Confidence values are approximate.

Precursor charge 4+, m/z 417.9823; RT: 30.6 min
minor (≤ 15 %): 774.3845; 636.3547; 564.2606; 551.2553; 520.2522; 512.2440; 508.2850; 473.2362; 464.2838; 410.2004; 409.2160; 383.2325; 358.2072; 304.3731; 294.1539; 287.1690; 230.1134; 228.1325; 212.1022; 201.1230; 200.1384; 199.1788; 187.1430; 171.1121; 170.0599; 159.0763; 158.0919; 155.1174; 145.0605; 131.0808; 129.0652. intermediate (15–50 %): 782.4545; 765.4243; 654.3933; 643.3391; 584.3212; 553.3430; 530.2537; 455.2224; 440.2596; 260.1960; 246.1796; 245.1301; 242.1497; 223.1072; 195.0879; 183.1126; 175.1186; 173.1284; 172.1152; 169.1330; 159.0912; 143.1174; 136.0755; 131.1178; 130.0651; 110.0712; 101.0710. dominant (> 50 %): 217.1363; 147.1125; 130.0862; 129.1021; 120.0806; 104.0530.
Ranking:
  KSAAN[+0.9840]GIMLQTIGHVK, probability 98%
PTMs: deamidation on N5; Elemental formula: C72H125N21O22S; Calculated mass: 1667.9029 Da; Intensity explained: 48%; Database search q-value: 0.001; Neutral mass: 1667.900 Da
Fragment annotation: 147.1125 (y1), 246.1796 (y2), 383.2325 (y3), 440.2596 (y4), 553.3430 (y5), 654.3933 (y6), 782.4545 (y7), 287.1690 (b3), 358.2072 (b4), 473.2362 (b5), 530.2537 (b6), 643.3391 (b7), 774.3845 (b8), 129.1021 (y1-H2O), 130.0862 (y1-NH3), 765.4243 (y7-NH3), 455.2224 (b5-H2O), 512.2440 (b6-H2O), 212.1022 (SAA-H2O internal), 230.1134 (SAA internal), 294.1539 (GHV internal), 409.2160 (TIGH internal), 101.0710 (imm(Q)), 104.0530 (imm(M)), 110.0712 (imm(H))

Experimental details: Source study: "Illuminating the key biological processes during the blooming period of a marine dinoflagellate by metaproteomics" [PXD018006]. Taxon: Prorocentrum donghaiense. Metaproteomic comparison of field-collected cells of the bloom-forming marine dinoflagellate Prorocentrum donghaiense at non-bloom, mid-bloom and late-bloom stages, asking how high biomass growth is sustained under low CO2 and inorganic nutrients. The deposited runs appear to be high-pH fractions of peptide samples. The sample: material: cells (field phytoplankton); setting: coastal sea, dinoflagellate bloom area; extract: tryptic peptides, high-pH reversed-phase fraction. The protease used was trypsin. Run on Q Exactive HF, fragmented with HCD.